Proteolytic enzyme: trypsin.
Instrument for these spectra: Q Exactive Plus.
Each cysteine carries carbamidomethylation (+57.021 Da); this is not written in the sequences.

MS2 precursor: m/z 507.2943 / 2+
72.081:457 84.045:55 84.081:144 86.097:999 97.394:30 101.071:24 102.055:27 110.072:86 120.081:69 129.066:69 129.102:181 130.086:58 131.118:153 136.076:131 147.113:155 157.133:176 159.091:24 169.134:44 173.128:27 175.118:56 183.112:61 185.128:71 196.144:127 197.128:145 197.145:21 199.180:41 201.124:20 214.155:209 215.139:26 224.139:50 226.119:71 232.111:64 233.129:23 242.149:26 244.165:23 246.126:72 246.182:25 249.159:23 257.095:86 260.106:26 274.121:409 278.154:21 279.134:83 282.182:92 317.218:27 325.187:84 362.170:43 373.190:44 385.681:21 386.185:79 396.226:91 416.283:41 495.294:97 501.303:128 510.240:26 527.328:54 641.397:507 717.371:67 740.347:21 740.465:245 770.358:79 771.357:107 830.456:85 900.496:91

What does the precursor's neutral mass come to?
1012.574 Da, from (m/z − 1.00728) × 2.

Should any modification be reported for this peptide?
No, nothing to report.

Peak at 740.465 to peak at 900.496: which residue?
The gap amounts to 160.031; the matching residue is cysteine (C) with carbamidomethylation at residue mass 160.031.

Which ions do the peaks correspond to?
147.11 [y1 +K], 246.18 [y2 +V], 317.22 [y3 +A], 416.28 [y4 +V], 641.40 [y6 +PQ], 740.47 [y7 +V], 900.50 [y8 +C], 274.12 [b2 +IC], 373.19 [b3 +V], 129.10 [y1-H2O], 130.09 [y1-NH3], 246.13 [a2], 169.13 [internal VP-CO], 197.13 [internal VP], 226.12 [internal PQ], 232.11 [internal CV-CO], 260.11 [internal CV], 325.19 [internal VPQ], 396.23 [internal PQVA], 495.29 [internal PQVAV], 72.08 [Imm-V], 84.05 [Imm-Q-NH3], 84.08 [Imm-K-NH3], 86.10 [Imm-L/I], 101.07 [Imm-Q]

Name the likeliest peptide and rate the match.
ICVPQVAVK [very strong]

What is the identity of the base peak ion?
It is Imm-L/I at m/z 86.097: the immonium ion of leucine or isoleucine.

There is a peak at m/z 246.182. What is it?
Ion: y2. m/z: 246.182. Corresponds to the last 2 residues (VK), charge 1+.

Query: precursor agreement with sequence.
Against the calculated m/z of 507.2942, the error is +0.1 ppm.